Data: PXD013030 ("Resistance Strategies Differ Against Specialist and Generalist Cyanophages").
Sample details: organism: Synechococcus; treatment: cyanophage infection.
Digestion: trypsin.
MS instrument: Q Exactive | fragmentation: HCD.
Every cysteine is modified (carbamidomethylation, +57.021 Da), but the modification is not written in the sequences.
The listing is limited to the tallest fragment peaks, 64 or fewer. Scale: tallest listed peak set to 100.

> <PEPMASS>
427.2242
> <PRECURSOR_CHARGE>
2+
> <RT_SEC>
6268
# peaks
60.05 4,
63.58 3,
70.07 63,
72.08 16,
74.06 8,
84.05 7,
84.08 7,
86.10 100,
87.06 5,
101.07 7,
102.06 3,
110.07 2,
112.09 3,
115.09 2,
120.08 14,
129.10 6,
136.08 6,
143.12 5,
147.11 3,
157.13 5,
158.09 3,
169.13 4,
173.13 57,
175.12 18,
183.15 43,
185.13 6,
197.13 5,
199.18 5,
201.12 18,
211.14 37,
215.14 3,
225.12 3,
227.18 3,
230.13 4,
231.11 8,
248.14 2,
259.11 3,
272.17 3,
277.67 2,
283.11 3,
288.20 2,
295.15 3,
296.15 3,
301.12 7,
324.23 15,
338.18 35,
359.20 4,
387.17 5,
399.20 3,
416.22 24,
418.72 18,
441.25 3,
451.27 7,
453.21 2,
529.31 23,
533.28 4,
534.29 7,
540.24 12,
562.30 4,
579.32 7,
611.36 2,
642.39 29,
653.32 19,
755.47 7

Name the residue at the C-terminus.
Arginine (R).

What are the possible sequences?
SLLSDYR
Chance of being right: 95%

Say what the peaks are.
86.10 -> immonium L/I, 173.13 -> a2+, 338.18 -> y2+, 653.32 -> y5+, 201.12 -> b2+, 175.12 -> y1+, 540.24 -> y4+, 136.08 -> immonium Y, 60.05 -> a1+, 158.09 -> y1-NH3+, 112.09 -> immonium R-NH3, 453.21 -> y3+